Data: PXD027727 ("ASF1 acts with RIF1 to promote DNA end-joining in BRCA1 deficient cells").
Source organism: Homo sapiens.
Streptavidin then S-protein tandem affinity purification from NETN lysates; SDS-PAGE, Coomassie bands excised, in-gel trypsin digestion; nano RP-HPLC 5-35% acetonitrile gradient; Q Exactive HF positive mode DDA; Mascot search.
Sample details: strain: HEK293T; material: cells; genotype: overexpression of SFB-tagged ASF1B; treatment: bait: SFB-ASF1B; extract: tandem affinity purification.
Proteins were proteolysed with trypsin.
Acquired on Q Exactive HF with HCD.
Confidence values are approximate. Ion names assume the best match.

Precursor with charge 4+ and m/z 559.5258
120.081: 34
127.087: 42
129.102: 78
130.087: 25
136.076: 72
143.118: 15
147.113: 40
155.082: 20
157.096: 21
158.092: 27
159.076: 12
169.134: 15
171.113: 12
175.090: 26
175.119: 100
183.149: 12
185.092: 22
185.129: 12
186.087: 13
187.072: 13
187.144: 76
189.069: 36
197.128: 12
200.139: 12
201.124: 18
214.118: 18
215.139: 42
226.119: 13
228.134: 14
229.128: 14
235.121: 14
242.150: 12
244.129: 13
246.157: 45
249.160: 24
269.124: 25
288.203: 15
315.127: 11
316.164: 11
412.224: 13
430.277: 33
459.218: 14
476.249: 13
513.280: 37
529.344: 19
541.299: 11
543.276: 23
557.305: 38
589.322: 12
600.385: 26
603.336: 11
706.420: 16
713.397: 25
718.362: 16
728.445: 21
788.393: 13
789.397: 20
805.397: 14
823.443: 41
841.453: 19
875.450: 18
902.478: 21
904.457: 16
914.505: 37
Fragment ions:
147.11: y1
476.25: y4
823.44: y7
412.22: y7^2
189.07: b2
129.10: y1-H2O
130.09: y1-NH3
459.22: y4-NH3
136.08: immonium Y
ID: MGVSPGNPVDSHAYPHIQNSK
ID confidence: 0.90
Runners-up: none in contention
Modified residues: none | Molecular formula: C96H147N29O31S | Mass error: +9.0 ppm | Intensity explained: 21% | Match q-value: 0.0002 | Observed mass: 2234.074 Da